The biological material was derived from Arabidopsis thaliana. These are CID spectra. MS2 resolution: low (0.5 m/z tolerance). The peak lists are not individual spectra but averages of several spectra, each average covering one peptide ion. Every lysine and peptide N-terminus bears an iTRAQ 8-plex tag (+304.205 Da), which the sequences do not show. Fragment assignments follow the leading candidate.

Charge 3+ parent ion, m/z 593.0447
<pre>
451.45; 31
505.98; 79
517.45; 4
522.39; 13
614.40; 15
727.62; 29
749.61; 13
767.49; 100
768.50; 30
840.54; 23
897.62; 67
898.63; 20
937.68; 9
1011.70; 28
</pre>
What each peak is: 451.45 y1, 505.98 b7^2+, 614.40 b3, 727.62 b4, 749.61 y4-18, 767.49 y4, 768.50 y4 isotope, 840.54 b5, 897.62 b6, 898.63 b6 isotope, 937.68 y6
Suggested sequence: VPLILGIW[Oxidation]GGK (99%)
PTMs: oxidation on W8; Molecular formula: C71[13C]14H141N19[15N]2O19; Protein match: Ribulose bisphosphate carboxylase/oxygenase activase, chloroplastic (RCA, P10896); Protein positions: 157-167; Organism: Arabidopsis thaliana; Residues the ladder does not order: V1-L3, W8-G10